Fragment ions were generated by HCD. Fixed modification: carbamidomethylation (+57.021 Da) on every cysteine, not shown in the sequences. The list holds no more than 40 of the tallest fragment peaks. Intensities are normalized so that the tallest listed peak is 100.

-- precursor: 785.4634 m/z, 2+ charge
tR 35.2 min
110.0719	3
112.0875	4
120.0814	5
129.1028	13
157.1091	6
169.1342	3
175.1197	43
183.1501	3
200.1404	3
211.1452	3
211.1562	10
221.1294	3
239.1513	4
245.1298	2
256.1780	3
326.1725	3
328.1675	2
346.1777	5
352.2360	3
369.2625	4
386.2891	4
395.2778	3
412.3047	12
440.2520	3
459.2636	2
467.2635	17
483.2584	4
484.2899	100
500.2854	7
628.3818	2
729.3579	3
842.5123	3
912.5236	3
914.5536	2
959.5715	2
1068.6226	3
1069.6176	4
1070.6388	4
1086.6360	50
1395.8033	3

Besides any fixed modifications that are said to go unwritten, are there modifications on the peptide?
No, nothing to report.

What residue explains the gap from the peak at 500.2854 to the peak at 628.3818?
Gap: 128.0964 | Match: lysine (K) | Residue mass: 128.0950

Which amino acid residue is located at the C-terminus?
Arginine, i.e. R.

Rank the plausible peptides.
  RVLDPFTIKPLDR, probability 99%

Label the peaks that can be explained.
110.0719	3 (none)
112.0875	4 (R-NH3 immonium)
120.0814	5 (F immonium)
129.1028	13 (none)
157.1091	6 (y1-H2O)
169.1342	3 (none)
175.1197	43 (y1)
183.1501	3 (int. PL-CO)
200.1404	3 (none)
211.1452	3 (int. PL)
211.1562	10 (none)
221.1294	3 (none)
239.1513	4 (b2-NH3)
245.1298	2 (int. PF)
256.1780	3 (b2)
326.1725	3 (int. LDP)
328.1675	2 (int. PFT-H2O)
346.1777	5 (int. PFT)
352.2360	3 (b3-NH3)
369.2625	4 (b3)
386.2891	4 (none)
395.2778	3 (none)
412.3047	12 (none)
440.2520	3 (none)
459.2636	2 (int. PFTI)
467.2635	17 (b4-NH3)
483.2584	4 (y4-NH3)
484.2899	100 (b4)
500.2854	7 (y4)
628.3818	2 (y5)
729.3579	3 (none)
842.5123	3 (y7)
912.5236	3 (none)
914.5536	2 (none)
959.5715	2 (none)
1068.6226	3 (y9-H2O)
1069.6176	4 (y9-NH3)
1070.6388	4 (b9)
1086.6360	50 (y9)
1395.8033	3 (b12)

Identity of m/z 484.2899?
The peak at m/z 484.2899 is assigned to b4, which represents the first 4 residues (RVLD), charge 1+.

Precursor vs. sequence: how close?
The deviation from the calculated m/z of 785.4592 is +5.3 ppm.